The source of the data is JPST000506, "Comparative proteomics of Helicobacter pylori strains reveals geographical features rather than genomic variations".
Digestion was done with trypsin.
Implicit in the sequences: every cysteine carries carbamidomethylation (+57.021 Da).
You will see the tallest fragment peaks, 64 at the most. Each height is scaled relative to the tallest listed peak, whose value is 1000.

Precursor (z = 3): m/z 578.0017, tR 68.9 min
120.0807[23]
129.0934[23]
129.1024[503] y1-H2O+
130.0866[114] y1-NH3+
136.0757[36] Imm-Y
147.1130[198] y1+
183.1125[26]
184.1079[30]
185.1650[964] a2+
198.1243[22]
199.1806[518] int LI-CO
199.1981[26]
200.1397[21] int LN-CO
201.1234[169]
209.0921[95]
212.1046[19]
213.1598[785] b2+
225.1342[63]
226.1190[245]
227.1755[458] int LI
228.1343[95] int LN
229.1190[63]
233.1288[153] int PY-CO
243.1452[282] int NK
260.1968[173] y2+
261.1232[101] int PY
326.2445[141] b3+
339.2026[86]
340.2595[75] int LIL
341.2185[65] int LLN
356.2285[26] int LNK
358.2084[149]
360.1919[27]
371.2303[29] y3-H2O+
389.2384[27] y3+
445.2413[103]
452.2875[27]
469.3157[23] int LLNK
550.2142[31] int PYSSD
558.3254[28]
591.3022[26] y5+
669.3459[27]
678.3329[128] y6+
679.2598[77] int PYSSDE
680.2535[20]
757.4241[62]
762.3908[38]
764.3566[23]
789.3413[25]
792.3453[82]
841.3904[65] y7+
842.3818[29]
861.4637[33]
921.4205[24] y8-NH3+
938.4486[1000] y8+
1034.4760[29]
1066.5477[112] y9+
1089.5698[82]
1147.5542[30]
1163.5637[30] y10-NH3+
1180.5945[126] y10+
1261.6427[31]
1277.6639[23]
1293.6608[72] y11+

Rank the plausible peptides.
VLILLNKPYSSDEIK
Assignment confidence: almost certain

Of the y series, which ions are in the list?
y1, y2, y3, y5, y6, y7, y8, y9, y10 and y11.

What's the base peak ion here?
The peak at m/z 938.4486 is y8+: the last 8 residues (PYSSDEIK), charge 1+.

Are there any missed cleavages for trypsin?
No site was missed.

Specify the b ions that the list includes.
b2 and b3.